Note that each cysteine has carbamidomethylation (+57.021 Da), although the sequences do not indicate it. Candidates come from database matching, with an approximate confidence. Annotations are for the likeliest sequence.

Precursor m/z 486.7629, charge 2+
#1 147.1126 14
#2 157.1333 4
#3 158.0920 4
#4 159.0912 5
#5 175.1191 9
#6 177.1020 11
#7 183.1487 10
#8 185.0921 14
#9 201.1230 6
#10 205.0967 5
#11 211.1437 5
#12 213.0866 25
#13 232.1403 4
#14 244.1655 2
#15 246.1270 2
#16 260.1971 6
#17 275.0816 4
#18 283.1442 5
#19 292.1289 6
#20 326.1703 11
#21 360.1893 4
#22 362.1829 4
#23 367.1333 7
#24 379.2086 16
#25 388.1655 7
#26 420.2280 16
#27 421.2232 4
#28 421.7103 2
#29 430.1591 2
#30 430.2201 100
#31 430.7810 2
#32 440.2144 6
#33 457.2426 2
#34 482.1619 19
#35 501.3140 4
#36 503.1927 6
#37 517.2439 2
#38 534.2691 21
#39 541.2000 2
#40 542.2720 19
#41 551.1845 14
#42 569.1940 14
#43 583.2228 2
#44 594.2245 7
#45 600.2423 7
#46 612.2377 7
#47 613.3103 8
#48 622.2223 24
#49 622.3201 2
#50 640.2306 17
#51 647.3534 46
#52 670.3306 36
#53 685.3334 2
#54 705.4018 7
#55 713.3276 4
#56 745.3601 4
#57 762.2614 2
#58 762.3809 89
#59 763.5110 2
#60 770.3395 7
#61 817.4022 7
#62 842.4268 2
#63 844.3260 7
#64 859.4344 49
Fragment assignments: 147.1126 [y1] | 260.1971 [y2] | 420.2280 [y3] | 534.2691 [y4] | 647.3534 [y5] | 762.3809 [y6] | 859.4344 [y7] | 430.2201 [y7^2] | 211.1437 [b2] | 326.1703 [b3] | 713.3276 [b6] | 517.2439 [y4-NH3] | 745.3601 [y6-NH3] | 421.7103 [y7-NH3^2] | 183.1487 [a2] | 685.3334 [a6] | 185.0921 [int(PD-CO)] | 213.0866 [int(PD)] | 275.0816 [int(NC)] | 388.1655 [int(LNC)] | 440.2144 [int(PDLN)] | 503.1927 [int(DLNC)] | 600.2423 [int(PDLNC)]
ID: LPDLNCLK 99%
Mods: only the fixed ones
Chemical formula: C42H73N11O13S
Theoretical neutral mass: 971.5110 Da
Matched intensity: 59%
Bonds covered: 7 of 7
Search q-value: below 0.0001
Protein match: Large ribosomal subunit protein uL11 (rplK, P62432)
Protein's organism: Bdellovibrio bacteriovorus

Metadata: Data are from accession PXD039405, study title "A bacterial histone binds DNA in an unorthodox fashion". Recorded for this sample: organism: Bdellovibrio bacteriovorus; material: cells; extract: whole cell extract; method: Q Exactive, HCD, 120 min gradient. The proteins underwent trypsin digestion. Precursors were fragmented using HCD.